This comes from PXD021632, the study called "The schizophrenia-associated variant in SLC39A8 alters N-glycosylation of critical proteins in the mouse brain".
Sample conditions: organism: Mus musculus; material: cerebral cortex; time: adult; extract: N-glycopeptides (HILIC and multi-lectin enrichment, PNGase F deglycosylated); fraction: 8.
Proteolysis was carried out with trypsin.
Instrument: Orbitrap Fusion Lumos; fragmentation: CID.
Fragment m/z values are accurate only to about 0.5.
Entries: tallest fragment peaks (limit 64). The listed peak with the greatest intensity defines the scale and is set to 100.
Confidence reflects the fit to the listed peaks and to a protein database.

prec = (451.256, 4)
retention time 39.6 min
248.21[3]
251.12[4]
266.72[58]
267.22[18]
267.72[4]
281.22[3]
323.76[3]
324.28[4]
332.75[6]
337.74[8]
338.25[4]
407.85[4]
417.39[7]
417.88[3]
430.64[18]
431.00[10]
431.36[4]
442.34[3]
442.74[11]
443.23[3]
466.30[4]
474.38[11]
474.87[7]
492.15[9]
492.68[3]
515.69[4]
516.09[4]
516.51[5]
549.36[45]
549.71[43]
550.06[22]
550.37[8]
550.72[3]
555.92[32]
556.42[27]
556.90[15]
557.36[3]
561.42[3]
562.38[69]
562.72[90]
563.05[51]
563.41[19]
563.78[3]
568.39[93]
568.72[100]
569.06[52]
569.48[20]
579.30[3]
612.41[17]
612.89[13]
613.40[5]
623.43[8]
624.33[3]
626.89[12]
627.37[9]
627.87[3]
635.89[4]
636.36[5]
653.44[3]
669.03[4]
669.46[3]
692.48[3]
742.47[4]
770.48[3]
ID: VGTAHIIYNSVDK[TMT6plex]R
Certainty: 0.99
Mods: a TMT 6/10/11-plex tag on K13
Theoretical neutral mass: 1801.0049 Da
Cleavages seen: 8 of 13
Measured neutral mass: 1800.995 Da
Order not shown by the fragments: T3-A4, N9-D12, K13-R14
Peak assignments:
- 568.72: y(13)+++
- 266.72: y(2)++
- 549.36: y(12)+++
- 555.92: y(7)++
- 612.41: y(8)++
- 626.89: b(12)-H2O++
- 474.38: y(6)++
- 492.15: y(10)+++
- 337.74: b(7)-H2O++
- 669.03: y(9)++
- 466.30: b(5)
- 579.30: b(6)
- 692.48: b(7)